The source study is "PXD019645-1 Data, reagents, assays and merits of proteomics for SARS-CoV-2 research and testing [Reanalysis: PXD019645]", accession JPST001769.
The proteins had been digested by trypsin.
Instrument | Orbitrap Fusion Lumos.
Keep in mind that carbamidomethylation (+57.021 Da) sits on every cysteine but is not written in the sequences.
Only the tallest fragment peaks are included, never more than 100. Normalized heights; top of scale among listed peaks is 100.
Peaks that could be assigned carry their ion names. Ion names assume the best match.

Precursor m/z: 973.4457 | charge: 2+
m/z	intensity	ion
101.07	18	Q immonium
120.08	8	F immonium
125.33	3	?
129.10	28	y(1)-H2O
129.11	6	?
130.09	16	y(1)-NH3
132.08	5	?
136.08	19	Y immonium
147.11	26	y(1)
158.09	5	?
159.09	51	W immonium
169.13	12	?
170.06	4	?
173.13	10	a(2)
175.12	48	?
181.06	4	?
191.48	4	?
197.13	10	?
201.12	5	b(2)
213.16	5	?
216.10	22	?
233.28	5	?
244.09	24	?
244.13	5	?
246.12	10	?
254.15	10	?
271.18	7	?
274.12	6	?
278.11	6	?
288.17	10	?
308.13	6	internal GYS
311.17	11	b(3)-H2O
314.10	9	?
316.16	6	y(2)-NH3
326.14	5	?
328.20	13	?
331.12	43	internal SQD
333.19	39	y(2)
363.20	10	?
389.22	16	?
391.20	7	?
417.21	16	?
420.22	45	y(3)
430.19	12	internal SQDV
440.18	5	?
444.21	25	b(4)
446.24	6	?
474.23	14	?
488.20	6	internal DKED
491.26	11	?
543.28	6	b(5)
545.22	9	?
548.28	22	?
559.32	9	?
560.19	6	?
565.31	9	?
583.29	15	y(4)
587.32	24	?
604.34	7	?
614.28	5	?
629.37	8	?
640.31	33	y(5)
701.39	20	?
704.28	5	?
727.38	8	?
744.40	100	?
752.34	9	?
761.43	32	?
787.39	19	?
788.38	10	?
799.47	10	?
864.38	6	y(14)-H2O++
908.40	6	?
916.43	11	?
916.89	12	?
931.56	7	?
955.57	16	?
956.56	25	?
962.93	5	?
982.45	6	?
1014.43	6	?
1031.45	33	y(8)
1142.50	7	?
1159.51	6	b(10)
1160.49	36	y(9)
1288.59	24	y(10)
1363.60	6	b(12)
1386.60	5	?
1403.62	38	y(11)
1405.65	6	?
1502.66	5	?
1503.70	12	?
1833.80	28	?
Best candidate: ISQDVDKEDEFGYSWK
Confidence in the match: 99%
Chemical formula: C87H124N20O31; Calculated monoisotopic mass: 1944.8741 Da; Precursor error: +1.4 ppm; Intensity explained: 42%; Backbone bonds with an ion: 12 of 15; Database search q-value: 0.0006; Precursor neutral mass: 1944.877 Da